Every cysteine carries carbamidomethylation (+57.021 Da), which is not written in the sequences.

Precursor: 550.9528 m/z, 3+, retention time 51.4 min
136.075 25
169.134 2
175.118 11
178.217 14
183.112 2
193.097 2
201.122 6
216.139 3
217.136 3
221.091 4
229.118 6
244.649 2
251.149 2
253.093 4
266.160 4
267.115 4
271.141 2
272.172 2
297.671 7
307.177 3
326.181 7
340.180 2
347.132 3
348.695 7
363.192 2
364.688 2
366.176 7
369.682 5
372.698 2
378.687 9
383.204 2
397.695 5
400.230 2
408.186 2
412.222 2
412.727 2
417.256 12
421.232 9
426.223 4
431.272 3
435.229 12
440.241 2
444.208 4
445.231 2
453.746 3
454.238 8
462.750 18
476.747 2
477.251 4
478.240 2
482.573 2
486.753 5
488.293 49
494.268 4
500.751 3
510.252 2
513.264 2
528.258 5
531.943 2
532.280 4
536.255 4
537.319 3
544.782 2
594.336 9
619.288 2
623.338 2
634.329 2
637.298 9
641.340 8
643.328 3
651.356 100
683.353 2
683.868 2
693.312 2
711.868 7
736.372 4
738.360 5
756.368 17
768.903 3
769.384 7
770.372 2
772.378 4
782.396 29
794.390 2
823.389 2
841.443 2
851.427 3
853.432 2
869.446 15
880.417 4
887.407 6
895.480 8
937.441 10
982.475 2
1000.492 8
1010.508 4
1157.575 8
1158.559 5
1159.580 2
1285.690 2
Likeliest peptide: LDHKFDLMYAK(+114.04)R
Posterior probability: 99%
Also possible: none close
Modified residues: a diglycine remnant of ubiquitin on K11
Theoretical neutral mass: 1649.8348 Da
Mass error: +1.1 ppm
Bond coverage: 11 of 11
Neutral mass: 1649.837 Da
Marked peaks: 175.118 [y1] | 417.256 [y2] | 488.293 [y3] | 244.649 [y3^2] | 651.356 [y4] | 326.181 [y4^2] | 782.396 [y5] | 895.480 [y6] | 1010.508 [y7] | 1157.575 [y8] | 711.868 [y10^2] | 769.384 [y11^2] | 229.118 [b2] | 366.176 [b3] | 494.268 [b4] | 641.340 [b5] | 756.368 [b6] | 378.687 [b6^2] | 869.446 [b7] | 435.229 [b7^2] | 1000.492 [b8] | 500.751 [b8^2] | 400.230 [y2-17] | 634.329 [y4-17] | 738.360 [b6-18] | 369.682 [b6-18^2] | 426.223 [b7-18^2] | 982.475 [b8-18] | 201.122 [a2] | 253.093 [internal-DH] | 266.160 [internal-HK] | 528.258 [internal-DHKF] | 136.075 [Y immonium]

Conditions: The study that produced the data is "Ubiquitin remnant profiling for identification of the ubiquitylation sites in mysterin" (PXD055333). Sample species: Homo sapiens. Conditions of this sample: strain: HEK293T; material: cells; genotype: mysterin wild type overexpression; extract: K-ε-GG ubiquitin remnant peptide enrichment. Cleavage enzyme: trypsin. Acquired on Orbitrap Fusion Lumos with HCD.